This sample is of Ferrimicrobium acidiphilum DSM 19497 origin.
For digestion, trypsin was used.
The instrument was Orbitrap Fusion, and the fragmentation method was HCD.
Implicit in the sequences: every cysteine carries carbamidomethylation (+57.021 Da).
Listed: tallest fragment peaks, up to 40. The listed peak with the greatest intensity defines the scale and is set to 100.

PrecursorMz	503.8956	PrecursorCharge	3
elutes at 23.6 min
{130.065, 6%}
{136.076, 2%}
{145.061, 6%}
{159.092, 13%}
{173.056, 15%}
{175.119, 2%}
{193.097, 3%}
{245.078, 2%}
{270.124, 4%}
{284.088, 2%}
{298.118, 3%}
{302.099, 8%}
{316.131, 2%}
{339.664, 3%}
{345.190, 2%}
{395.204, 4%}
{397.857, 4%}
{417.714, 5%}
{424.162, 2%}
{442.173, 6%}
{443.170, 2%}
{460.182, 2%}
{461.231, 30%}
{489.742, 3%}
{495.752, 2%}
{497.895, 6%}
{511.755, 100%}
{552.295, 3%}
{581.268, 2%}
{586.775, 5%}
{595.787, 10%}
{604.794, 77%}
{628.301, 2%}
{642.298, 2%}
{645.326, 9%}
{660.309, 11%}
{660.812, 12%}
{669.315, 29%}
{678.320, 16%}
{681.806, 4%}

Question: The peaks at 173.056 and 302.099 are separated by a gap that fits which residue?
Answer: Between the peaks lies a gap of 129.043, matching glutamate (E), for which the residue mass is 129.043.

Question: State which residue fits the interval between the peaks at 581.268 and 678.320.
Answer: For a gap of 97.052, the match is proline (P), with residue mass 97.053.

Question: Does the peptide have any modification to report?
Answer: Modifications to report: none.

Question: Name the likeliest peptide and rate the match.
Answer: GDEWTSRPGEGYR [0.99]

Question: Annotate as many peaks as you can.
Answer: {"y9++": 511.76, "y10++": 604.79, "y8++": 461.23, "y11++": 669.32, "y6+": 678.32, "b2+": 173.06, "imm. W": 159.09, "y6-H2O+": 660.31, "y10-H2O++": 595.79, "b3+": 302.10, "parent-H2O+++": 497.90, "a2+": 145.06, "y7++": 417.71, "y3+": 395.20, "internal EW-H2O": 298.12, "y6++": 339.66, "y5+": 581.27, "y1+": 175.12, "internal TSR": 345.19, "b3-H2O+": 284.09, "internal DE": 245.08, "internal EW": 316.13, "imm. Y": 136.08}

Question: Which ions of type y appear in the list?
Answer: y1, y3, y5, y6, y7, y8, y9, y10 and y11.

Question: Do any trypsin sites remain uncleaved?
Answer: The peptide contains none.